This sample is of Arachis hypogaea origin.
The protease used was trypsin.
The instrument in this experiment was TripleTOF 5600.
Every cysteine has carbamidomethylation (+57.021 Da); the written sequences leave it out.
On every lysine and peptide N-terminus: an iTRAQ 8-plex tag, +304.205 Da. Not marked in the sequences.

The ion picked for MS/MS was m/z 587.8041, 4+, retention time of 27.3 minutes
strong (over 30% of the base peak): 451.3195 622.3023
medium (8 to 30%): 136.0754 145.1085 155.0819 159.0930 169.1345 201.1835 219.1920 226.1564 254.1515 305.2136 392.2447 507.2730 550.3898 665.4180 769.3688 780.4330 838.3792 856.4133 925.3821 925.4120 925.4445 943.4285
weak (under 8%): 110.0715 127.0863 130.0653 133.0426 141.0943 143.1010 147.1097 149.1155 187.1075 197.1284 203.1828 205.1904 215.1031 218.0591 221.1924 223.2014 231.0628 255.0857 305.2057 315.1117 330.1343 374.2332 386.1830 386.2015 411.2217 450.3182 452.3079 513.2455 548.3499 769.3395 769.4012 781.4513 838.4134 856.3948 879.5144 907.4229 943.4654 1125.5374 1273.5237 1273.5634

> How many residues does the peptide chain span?
The peptide is 16 residues long.

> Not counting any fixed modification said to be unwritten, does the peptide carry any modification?
No.

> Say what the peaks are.
451.3195 = y1 | 550.3898 = y2 | 665.4180 = y3 | 780.4330 = y4 | 879.5144 = y5 | 392.2447 = b1 | 507.2730 = b2 | 622.3023 = b3 | 769.3688 = b4 | 856.3948 = b5 | 943.4285 = b6 | 1273.5634 = b9 | 838.3792 = b5-18 | 925.4120 = b6-18 | 127.0863 = int GP-28 | 155.0819 = int GP | 169.1345 = int PV-28 | 187.1075 = int VD-28 | 197.1284 = int PV | 215.1031 = int VD | 218.0591 = int CG | 231.0628 = int DD | 254.1515 = int GPV | 315.1117 = int CGP | 411.2217 = int PVVD | 133.0426 = immonium C(cam) | 305.2136 = tag ion

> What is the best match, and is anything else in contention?
SDDFSSLCGPVVDDVK
Assignment confidence: high, 99%